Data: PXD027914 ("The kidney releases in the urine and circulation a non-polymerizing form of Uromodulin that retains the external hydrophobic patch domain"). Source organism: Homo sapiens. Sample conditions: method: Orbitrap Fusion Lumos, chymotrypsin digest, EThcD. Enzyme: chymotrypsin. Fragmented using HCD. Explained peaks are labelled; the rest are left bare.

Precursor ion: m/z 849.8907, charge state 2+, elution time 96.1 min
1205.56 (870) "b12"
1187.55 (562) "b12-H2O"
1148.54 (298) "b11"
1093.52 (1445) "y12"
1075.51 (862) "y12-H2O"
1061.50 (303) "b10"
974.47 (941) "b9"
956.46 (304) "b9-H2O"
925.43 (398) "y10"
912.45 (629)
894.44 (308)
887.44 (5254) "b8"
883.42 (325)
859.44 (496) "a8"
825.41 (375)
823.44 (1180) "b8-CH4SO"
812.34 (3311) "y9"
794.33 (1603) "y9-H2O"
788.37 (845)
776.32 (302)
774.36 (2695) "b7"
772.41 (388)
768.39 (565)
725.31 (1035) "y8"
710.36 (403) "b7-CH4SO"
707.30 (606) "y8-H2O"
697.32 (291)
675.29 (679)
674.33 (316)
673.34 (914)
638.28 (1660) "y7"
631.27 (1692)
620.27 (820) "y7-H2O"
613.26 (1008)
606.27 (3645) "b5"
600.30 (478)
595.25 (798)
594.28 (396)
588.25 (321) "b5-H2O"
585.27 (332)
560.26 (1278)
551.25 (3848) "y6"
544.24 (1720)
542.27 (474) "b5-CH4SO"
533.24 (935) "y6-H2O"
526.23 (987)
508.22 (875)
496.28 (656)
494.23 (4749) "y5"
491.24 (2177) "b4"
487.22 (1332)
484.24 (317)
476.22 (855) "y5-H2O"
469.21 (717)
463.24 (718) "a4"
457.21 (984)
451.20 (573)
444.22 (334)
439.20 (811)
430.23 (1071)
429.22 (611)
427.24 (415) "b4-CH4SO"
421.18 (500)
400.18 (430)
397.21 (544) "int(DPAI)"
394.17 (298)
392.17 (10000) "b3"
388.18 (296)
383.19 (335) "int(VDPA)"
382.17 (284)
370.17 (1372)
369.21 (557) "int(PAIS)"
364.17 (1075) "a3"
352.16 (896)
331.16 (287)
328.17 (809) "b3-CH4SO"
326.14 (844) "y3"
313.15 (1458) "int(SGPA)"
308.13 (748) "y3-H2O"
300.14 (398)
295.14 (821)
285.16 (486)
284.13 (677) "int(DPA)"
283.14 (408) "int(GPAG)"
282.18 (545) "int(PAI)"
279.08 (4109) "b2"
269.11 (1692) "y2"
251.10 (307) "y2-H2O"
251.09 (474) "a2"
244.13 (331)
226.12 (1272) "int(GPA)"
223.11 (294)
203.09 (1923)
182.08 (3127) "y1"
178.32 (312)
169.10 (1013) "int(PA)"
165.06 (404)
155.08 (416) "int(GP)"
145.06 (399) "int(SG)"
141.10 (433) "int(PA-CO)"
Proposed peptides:
  M(ox)MIVDPAISSSGPAGSY, probability 60%
  MM(ox)IVDPAISSSGPAGSY, probability 35%
Localization is not certain.
Source protein: Lysosomal alpha-glucosidase (GAA, P10253) | Species: Homo sapiens | Measured neutral mass: 1697.767 Da